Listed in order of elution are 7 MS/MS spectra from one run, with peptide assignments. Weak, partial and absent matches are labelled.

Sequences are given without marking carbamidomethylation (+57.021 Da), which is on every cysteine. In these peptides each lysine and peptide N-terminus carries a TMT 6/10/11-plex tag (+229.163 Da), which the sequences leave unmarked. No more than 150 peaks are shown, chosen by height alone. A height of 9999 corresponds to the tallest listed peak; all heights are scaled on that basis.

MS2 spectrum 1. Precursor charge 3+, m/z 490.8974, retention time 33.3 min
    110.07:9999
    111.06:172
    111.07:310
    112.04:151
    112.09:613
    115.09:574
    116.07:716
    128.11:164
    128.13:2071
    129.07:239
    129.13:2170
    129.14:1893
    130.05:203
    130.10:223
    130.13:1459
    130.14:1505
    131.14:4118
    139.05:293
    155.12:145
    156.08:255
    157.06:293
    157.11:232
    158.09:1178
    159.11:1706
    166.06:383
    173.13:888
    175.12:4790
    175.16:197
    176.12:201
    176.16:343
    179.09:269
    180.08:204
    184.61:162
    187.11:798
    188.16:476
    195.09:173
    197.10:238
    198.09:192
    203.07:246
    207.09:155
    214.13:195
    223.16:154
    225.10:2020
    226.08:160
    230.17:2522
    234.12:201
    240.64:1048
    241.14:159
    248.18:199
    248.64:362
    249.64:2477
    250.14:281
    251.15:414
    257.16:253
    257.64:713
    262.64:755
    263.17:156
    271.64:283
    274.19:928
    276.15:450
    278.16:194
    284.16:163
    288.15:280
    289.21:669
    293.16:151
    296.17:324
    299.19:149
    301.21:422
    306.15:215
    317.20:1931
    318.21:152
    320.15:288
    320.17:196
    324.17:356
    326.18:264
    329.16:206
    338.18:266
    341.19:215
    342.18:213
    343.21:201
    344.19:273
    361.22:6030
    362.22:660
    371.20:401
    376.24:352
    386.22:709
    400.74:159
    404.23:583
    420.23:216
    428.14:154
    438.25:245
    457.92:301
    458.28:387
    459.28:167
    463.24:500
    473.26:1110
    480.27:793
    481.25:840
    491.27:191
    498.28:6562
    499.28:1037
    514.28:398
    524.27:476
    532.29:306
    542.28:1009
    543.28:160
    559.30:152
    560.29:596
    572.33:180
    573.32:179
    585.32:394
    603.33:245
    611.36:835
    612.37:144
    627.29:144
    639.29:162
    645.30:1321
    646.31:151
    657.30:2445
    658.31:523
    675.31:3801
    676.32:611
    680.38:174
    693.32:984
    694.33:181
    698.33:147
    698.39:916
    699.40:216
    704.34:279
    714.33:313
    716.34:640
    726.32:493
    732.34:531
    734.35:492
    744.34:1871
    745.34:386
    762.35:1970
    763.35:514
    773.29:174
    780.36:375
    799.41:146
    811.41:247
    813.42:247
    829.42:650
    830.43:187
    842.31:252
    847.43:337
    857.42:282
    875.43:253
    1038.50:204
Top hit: SSSS[Phospho]DSIHSVR [0.60]; or SSS[Phospho]SDSIHSVR [0.35]
Neutral mass: 1469.670 Da
Annotation (first sequence): {"175.12": "y1 +R", "274.19": "y2 +V", "361.22": "y3 +S", "498.28": "y4 +H", "249.64": "y4 2+", "611.36": "y5 +I", "698.39": "y6 +S", "813.42": "y7 +D", "317.20": "b1 +S", "404.23": "b2 +S", "773.29": "b5 +SS[Phospho]D", "157.11": "y1-H2O", "158.09": "y1-NH3", "257.16": "y2-NH3", "343.21": "y3-H2O", "344.19": "y3-NH3", "480.27": "y4-H2O", "481.25": "y4-NH3", "240.64": "y4-H2O 2+", "680.38": "y6-H2O", "386.22": "b2-H2O", "473.26": "b3-H2O", "560.29": "b4-H3PO4", "675.31": "b5-H3PO4", "762.35": "b6-H3PO4", "842.31": "b6-H2O", "875.43": "b7-H3PO4", "289.21": "a1", "376.24": "a2", "159.11": "SV-CO internal", "187.11": "SV internal", "197.10": "HS-CO internal", "203.07": "DS internal", "207.09": "HS-H2O internal", "223.16": "IH-CO internal", "225.10": "HS internal", "251.15": "IH internal", "306.15": "HSV-H2O internal", "320.17": "SIH-H2O internal", "324.17": "HSV internal", "338.18": "SIH internal", "110.07": "imm H", "112.09": "imm R-NH3", "230.17": "whole tag", "128.13": "tag reporter", "129.13": "tag reporter", "129.14": "tag reporter", "130.13": "tag reporter", "130.14": "tag reporter", "131.14": "tag reporter", "111.07": "imm H 13C", "176.12": "y1 13C", "241.14": "y4-H2O 2+ 13C", "250.14": "y4 2+ 13C", "318.21": "b1 13C", "362.22": "y3 13C", "499.28": "y4 13C", "612.37": "y5 13C", "676.32": "b5-H3PO4 13C", "699.40": "y6 13C", "763.35": "b6-H3PO4 13C"}

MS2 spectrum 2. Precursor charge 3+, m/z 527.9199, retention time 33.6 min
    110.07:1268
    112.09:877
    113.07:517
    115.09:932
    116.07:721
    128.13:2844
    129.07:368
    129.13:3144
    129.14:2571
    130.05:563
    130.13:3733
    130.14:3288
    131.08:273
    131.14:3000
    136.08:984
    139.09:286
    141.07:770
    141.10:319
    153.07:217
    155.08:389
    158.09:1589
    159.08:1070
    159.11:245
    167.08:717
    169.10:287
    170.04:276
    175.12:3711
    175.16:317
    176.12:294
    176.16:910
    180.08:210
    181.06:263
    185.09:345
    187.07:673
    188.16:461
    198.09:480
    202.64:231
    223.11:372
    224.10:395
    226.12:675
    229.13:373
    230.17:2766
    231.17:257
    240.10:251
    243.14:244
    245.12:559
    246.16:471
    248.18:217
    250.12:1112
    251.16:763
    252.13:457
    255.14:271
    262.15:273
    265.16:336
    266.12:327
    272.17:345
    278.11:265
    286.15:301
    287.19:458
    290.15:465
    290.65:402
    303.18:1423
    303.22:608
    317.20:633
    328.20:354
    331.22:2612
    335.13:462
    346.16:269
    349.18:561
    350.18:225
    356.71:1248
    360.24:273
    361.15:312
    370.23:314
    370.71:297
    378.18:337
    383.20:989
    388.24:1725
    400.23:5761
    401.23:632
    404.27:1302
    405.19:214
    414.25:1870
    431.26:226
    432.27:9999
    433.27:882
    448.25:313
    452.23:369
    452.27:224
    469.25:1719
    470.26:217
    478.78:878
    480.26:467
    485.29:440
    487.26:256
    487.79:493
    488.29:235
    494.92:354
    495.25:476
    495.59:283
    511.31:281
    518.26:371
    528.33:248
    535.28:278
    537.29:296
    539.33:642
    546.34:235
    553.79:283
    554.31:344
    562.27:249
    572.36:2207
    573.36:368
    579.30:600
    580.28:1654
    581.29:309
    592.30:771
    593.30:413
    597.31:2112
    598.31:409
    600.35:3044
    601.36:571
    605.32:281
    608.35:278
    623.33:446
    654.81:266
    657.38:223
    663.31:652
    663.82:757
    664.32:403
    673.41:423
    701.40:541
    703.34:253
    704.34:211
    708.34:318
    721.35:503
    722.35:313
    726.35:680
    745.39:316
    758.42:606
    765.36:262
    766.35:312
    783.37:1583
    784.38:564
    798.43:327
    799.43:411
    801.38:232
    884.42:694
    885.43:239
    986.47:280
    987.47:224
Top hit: TTPATGEQS[Phospho]PGAR [0.99]
Chemical formula: C59[13C]4H106N18[15N]O26P | Theoretical neutral mass: 1580.7399 Da | Neutral mass: 1580.738 Da | Order not fixed by the main ion series: P3-A4, E7-S9
Annotation: {"175.12": "y1 +R", "246.16": "y2 +A", "303.18": "y3 +G", "400.23": "y4 +P", "331.22": "b1 +T", "432.27": "b2 +T", "600.35": "b4 +PA", "701.40": "b5 +T", "758.42": "b6 +G", "158.09": "y1-NH3", "229.13": "y2-NH3", "286.15": "y3-NH3", "383.20": "y4-NH3", "469.25": "y5-H3PO4", "597.31": "y6-H3PO4", "726.35": "y7-H3PO4", "783.37": "y8-H3PO4", "884.42": "y9-H3PO4", "414.25": "b2-H2O", "511.31": "b3-H2O", "303.22": "a1", "404.27": "a2", "572.36": "a4", "673.41": "a5", "129.07": "GA internal", "131.08": "TG-CO internal", "141.07": "TG-H2O internal", "141.10": "PA-CO internal", "155.08": "PG internal", "159.08": "TG internal", "169.10": "PA internal", "187.07": "GE internal", "226.12": "PGA internal", "112.09": "imm R-NH3", "230.17": "whole tag", "128.13": "tag reporter", "129.13": "tag reporter", "129.14": "tag reporter", "130.13": "tag reporter", "130.14": "tag reporter", "131.14": "tag reporter", "176.12": "y1 13C", "231.17": "whole tag 13C", "401.23": "y4 13C", "433.27": "b2 13C", "470.26": "y5-H3PO4 13C", "573.36": "a4 13C", "598.31": "y6-H3PO4 13C", "601.36": "b4 13C", "784.38": "y8-H3PO4 13C", "885.43": "y9-H3PO4 13C"}

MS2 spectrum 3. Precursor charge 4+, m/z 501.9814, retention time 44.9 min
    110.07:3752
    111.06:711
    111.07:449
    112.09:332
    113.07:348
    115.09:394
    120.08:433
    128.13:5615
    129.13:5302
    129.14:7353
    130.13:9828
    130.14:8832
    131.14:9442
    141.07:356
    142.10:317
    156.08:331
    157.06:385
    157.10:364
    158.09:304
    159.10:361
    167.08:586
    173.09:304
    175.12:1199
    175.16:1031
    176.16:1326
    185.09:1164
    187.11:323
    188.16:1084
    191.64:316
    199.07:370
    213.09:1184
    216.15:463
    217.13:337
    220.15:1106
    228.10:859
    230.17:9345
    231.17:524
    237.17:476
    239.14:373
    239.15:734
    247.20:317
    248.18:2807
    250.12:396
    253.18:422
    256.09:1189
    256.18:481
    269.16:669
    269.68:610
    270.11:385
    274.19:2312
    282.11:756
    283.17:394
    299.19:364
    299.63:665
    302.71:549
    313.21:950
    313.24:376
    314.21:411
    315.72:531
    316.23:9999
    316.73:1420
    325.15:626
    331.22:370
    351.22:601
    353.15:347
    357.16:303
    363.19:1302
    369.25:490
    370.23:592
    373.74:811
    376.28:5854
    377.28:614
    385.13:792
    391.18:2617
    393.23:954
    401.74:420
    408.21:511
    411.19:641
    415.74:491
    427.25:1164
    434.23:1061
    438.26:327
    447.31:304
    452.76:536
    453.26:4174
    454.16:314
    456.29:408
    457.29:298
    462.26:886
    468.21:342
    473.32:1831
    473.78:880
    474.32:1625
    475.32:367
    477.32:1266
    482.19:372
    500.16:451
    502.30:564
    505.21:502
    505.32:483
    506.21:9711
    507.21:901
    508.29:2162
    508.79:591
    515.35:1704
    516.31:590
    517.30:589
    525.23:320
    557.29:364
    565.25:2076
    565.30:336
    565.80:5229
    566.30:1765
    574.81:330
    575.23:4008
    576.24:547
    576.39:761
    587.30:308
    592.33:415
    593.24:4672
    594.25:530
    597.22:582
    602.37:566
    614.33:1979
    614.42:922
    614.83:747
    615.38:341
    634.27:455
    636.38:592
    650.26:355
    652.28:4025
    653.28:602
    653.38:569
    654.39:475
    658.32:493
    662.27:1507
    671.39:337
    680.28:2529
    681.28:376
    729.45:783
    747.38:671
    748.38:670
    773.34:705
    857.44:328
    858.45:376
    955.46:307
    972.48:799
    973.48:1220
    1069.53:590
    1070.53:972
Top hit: unassigned
Neutral mass: 2003.896 Da

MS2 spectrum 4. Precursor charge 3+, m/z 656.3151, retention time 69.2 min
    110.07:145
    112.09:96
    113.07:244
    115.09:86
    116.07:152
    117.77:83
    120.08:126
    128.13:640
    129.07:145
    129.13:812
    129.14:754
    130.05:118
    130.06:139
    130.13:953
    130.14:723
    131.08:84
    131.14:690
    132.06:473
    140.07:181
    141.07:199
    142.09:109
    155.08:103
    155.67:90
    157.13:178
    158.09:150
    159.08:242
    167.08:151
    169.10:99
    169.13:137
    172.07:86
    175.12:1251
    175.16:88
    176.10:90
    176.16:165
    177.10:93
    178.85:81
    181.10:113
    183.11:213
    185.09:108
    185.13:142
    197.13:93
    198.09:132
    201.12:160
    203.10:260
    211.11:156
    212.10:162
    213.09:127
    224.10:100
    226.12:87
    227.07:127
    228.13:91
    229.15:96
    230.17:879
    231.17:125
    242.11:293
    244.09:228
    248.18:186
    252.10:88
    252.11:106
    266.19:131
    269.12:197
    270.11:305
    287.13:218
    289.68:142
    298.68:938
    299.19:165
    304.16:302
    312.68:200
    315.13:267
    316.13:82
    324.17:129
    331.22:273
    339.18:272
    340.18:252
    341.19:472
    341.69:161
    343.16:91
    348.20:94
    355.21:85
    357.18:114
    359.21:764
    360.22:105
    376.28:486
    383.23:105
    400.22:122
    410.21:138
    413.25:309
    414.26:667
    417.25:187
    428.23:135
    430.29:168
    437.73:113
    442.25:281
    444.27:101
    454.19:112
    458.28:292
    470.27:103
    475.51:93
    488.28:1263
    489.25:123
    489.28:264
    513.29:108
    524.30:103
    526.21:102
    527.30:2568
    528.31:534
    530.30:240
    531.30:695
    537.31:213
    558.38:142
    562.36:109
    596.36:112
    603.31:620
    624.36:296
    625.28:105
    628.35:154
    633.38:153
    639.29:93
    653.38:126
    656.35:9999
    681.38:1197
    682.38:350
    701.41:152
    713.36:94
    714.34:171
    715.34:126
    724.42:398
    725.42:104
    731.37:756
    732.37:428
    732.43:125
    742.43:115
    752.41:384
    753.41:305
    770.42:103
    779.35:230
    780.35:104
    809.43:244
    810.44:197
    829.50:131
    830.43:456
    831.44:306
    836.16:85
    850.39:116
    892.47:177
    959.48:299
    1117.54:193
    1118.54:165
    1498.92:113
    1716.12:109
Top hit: EVS[Phospho]PGAGTEVQDALER [0.99]
Chemical formula: C76[13C]4H133N21[15N]O33P | Theoretical neutral mass: 1965.9248 Da | Neutral mass: 1965.923 Da | Order not fixed by the main ion series: P4-G5, G7-T8
Annotation: {"175.12": "y1 +R", "304.16": "y2 +E", "417.25": "y3 +L", "488.28": "y4 +A", "603.31": "y5 +D", "731.37": "y6 +Q", "830.43": "y7 +V", "959.48": "y8 +E", "1117.54": "y10 +GT", "359.21": "b1 +E", "458.28": "b2 +V", "625.28": "b3 +S[Phospho]", "779.35": "b5 +PG", "850.39": "b6 +A", "158.09": "y1-NH3", "287.13": "y2-NH3", "400.22": "y3-NH3", "470.27": "y4-H2O", "713.36": "y6-H2O", "714.34": "y6-NH3", "357.18": "y6-H2O 2+", "527.30": "b3-H3PO4", "624.36": "b4-H3PO4", "681.38": "b5-H3PO4", "752.41": "b6-H3PO4", "809.43": "b7-H3PO4", "331.22": "a1", "430.29": "a2", "129.07": "GA internal", "131.08": "GT-CO internal", "141.07": "GT-H2O internal", "155.08": "PG internal", "157.13": "AL-CO internal", "159.08": "GT internal", "185.13": "AL internal", "226.12": "PGA internal", "228.13": "VQ internal", "244.09": "QD internal", "315.13": "QDA internal", "343.16": "VQD internal", "112.09": "imm R-NH3", "230.17": "whole tag", "128.13": "tag reporter", "129.13": "tag reporter", "129.14": "tag reporter", "130.13": "tag reporter", "130.14": "tag reporter", "131.14": "tag reporter", "231.17": "whole tag 13C", "316.13": "QDA internal 13C", "360.22": "b1 13C", "489.28": "y4 13C", "528.31": "b3-H3PO4 13C", "682.38": "b5-H3PO4 13C", "715.34": "y6-NH3 13C", "732.37": "y6 13C", "753.41": "b6-H3PO4 13C", "780.35": "b5 13C", "810.44": "b7-H3PO4 13C", "831.44": "y7 13C", "1118.54": "y10 13C"}

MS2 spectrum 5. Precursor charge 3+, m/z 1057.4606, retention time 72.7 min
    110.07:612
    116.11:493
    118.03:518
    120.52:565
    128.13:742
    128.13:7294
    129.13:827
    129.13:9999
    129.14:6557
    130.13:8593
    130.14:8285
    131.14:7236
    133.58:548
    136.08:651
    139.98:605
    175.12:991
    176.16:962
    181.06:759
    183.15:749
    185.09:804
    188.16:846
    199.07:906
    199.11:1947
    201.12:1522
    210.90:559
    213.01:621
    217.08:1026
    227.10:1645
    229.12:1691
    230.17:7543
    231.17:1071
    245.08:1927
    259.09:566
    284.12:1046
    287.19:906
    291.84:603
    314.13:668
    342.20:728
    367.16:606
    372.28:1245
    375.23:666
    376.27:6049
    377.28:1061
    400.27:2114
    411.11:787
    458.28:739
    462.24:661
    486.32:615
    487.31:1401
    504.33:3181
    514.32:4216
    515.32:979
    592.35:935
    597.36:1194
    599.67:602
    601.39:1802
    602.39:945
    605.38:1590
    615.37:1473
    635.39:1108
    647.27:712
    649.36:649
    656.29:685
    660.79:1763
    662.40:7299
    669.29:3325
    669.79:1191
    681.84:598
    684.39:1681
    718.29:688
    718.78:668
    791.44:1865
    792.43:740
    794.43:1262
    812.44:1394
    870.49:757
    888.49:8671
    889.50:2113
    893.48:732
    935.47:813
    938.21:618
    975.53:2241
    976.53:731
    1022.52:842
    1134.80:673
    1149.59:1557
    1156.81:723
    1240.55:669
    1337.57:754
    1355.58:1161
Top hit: GLNTS[Phospho]QES[Phospho]DDDILDESSSPEGTQK [0.95]
Chemical formula: C117[13C]8H204N30[15N]2O59P2 | Theoretical neutral mass: 3169.3631 Da | Neutral mass: 3169.360 Da | Order not fixed by the main ion series: S5-E15
Annotation: {"376.27": "y1 +K", "504.33": "y2 +Q", "605.38": "y3 +T", "662.40": "y4 +G", "791.44": "y5 +E", "888.49": "y6 +P", "975.53": "y7 +S", "1149.59": "y9 +SS", "287.19": "b1 +G", "400.27": "b2 +L", "514.32": "b3 +N", "615.37": "b4 +T", "487.31": "y2-NH3", "870.49": "y6-H2O", "597.36": "b4-H2O", "684.39": "b5-H3PO4", "812.44": "b6-H3PO4", "372.28": "a2", "486.32": "a3", "185.09": "SP internal", "199.07": "ES-H2O internal", "199.11": "PE-CO internal", "201.12": "DI-CO internal", "217.08": "ES internal", "227.10": "PE internal", "229.12": "DI internal", "245.08": "DE internal", "284.12": "PEG internal", "314.13": "SPE internal", "342.20": "DIL internal", "230.17": "whole tag", "128.13": "tag reporter", "128.13": "tag reporter", "129.13": "tag reporter", "129.13": "tag reporter", "129.14": "tag reporter", "130.13": "tag reporter", "130.14": "tag reporter", "131.14": "tag reporter", "231.17": "whole tag 13C", "377.28": "y1 13C", "515.32": "b3 13C", "889.50": "y6 13C", "976.53": "y7 13C"}

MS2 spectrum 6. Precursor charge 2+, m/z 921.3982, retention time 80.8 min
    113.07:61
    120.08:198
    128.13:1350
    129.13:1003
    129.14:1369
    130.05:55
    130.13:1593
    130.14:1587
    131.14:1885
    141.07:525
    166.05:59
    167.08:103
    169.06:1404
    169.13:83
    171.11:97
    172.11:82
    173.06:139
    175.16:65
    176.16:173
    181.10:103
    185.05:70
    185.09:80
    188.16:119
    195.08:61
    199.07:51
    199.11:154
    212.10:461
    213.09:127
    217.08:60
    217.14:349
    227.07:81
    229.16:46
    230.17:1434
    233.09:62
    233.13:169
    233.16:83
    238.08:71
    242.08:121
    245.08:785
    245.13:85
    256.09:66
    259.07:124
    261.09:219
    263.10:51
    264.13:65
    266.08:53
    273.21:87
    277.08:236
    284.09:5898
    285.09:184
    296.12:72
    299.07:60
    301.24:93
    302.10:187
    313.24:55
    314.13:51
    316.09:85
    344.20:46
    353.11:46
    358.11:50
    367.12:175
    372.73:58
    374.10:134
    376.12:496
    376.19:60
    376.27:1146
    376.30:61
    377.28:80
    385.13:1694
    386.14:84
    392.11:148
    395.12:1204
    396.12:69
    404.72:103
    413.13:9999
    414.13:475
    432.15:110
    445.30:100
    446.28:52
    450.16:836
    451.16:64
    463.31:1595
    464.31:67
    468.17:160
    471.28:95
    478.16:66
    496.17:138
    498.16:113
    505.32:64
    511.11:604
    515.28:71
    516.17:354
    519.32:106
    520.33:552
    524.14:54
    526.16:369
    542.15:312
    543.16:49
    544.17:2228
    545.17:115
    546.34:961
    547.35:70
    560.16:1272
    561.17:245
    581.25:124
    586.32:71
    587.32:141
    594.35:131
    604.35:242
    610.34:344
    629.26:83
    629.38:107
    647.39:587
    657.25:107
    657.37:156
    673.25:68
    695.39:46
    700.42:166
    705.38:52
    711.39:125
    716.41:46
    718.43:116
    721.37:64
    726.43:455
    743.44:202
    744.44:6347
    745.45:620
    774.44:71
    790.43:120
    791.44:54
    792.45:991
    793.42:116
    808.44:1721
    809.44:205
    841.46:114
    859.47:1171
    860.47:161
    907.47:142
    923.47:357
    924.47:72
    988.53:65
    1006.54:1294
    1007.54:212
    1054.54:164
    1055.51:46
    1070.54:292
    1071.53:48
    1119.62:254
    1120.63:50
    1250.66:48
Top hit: no peptide assigned
Neutral mass: 1840.782 Da

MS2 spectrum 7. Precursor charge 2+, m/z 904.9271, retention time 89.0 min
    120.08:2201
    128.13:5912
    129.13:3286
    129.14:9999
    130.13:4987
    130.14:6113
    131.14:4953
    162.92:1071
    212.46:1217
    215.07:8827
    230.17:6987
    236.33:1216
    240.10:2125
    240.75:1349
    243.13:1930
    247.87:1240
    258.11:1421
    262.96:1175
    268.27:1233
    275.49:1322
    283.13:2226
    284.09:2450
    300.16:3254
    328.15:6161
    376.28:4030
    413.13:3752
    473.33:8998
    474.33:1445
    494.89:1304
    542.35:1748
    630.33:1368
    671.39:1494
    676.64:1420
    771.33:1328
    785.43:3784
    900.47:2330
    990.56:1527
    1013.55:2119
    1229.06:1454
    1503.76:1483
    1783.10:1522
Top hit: unknown
Neutral mass: 1807.840 Da

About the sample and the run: The biological source of the sample is Homo sapiens. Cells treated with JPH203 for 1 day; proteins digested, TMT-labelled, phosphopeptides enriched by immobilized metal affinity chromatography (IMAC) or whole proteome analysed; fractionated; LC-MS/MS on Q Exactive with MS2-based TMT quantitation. Recorded for this sample: strain: KKU-100; material: biliary tract cancer cells; extract: IMAC phosphopeptide enrichment. Enzymatic digestion was performed using trypsin. Instrument of acquisition: Q Exactive.